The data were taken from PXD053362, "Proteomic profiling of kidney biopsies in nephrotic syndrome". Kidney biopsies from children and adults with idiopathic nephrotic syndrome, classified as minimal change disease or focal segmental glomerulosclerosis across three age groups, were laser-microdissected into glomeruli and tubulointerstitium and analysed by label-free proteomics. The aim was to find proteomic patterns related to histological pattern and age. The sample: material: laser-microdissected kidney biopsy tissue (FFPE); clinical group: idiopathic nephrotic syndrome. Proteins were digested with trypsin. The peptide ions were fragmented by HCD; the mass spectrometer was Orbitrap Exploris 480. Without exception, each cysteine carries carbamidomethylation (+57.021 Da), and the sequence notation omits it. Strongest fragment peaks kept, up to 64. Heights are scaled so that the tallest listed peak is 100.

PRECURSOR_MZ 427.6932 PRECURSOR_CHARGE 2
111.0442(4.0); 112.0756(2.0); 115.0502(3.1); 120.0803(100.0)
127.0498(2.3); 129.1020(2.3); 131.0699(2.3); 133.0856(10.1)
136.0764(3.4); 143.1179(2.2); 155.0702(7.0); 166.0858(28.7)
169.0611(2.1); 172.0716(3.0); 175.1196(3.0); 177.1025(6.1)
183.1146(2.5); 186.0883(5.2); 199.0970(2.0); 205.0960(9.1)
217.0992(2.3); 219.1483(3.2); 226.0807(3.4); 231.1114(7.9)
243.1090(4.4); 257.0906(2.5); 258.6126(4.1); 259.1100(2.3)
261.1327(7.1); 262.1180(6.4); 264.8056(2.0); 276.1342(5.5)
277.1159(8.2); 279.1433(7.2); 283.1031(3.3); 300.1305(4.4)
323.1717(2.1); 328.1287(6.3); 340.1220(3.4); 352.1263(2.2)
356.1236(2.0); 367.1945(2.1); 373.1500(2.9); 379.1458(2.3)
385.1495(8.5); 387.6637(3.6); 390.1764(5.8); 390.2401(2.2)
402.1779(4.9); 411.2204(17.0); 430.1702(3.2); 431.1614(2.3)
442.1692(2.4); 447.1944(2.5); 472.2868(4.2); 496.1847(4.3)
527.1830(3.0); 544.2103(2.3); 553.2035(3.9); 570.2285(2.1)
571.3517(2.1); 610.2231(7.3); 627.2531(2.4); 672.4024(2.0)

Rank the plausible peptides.
FGGQGNQF
Reliability: strong, 95%
Could also be: nothing close

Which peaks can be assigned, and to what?
internal GG 115.05; imm. F 120.08; y1 166.09; internal GN 172.07; a2 177.10; internal GQ 186.09; b2 205.10; internal NQ 243.11; b3 262.12; y2-H2O 276.13; y2-NH3 277.12; internal QGN 300.13; b4-NH3 373.15; b4 390.18; b5-NH3 430.17; b5 447.19; b6-NH3 544.21

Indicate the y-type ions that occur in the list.
y1.

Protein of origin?
Filaggrin-2 (FLG2, Q5D862), residues 303 to 310.

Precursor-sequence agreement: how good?
Expected m/z 427.6932; deviation 0.0 ppm.